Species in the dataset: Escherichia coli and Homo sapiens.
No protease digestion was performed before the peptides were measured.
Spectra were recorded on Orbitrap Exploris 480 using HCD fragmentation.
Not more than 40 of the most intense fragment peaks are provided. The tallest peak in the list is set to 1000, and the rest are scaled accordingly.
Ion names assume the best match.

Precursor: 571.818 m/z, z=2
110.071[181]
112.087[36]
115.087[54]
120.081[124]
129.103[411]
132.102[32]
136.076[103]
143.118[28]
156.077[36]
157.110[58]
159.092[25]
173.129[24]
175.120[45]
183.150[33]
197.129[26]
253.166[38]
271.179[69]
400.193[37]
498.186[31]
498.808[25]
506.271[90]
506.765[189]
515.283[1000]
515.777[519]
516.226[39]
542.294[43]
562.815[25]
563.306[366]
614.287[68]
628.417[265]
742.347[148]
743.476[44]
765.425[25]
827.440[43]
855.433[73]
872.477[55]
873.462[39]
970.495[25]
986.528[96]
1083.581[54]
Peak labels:
y1 +L 132.102
y5 628.417
y7 +ED 872.477
y8 +N 986.528
b3 +RNE 400.193
b5 +DV 614.287
b6 +Q 742.347
b7 +L 855.433
b8²⁺ +R 506.271
y2-NH3 271.179
a7 827.440
precursor-H2O²⁺ 562.815
precursor-NH3²⁺ 563.306
immonium R-NH3 112.087
Top candidate: RNEDVQLRL
Conf.: 99%
PTMs: none; Calculated monoisotopic mass: 1141.6204 Da; Cleavages seen: 8 of 8; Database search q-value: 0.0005